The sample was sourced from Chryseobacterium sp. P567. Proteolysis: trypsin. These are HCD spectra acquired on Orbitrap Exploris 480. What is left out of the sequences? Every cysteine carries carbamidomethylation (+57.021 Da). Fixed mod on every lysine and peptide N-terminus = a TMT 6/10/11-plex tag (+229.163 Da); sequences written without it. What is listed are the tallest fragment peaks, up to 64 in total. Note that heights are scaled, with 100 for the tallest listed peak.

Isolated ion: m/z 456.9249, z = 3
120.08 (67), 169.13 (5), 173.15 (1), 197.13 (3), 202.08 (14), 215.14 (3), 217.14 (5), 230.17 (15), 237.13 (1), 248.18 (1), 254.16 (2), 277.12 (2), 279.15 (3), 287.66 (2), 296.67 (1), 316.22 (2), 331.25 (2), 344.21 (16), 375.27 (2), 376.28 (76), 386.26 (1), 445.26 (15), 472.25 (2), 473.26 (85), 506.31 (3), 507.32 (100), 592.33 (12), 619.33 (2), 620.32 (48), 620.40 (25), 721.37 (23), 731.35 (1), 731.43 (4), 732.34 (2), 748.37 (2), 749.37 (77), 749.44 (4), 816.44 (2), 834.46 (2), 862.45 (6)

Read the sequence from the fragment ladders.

The precursor ion (m/z 456.9249, charge 3+) has a neutral mass of 1367.753 Da.

Here is the y series, read from the C-terminus and starting from water plus a proton (19.018):
y1 376.28: +357.26 = K(+229.16)
y2 507.32: +131.04 = M
y3 620.40: +113.08 = L/I
y4 749.44: +129.04 = E
From the last y ion to the intact peptide (MH+): 619.32 = a gap, left open

b series, N-terminal residue first, counted from a proton (1.007):
b1 344.21: +343.20 = N with the terminal +229.16
b2 473.26: +129.05 = E
b3 620.32: +147.06 = F
b4 749.37: +129.05 = E
b5 862.45: +113.08 = L/I
From the final b ion to the whole peptide (MH+ minus water): 488.30 = a gap consistent with K(+229.16) + M

With a calculated mass of 1367.752 Da, NEFEIMK is the matched peptide. These steps cannot tell L from I.

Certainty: 0.99
Annotated peaks: 376.28 is y1 | 507.32 is y2 | 254.16 is y2²⁺ | 620.40 is y3 | 749.44 is y4 | 344.21 is b1 | 473.26 is b2 | 620.32 is b3 | 749.37 is b4 | 862.45 is b5 | 731.43 is y4-H2O | 731.35 is b4-H2O | 732.34 is b4-NH3 | 316.22 is a1 | 445.26 is a2 | 592.33 is a3 | 721.37 is a4 | 834.46 is a5 | 277.12 is internal-EF | 120.08 is immonium F | 230.17 is tag ion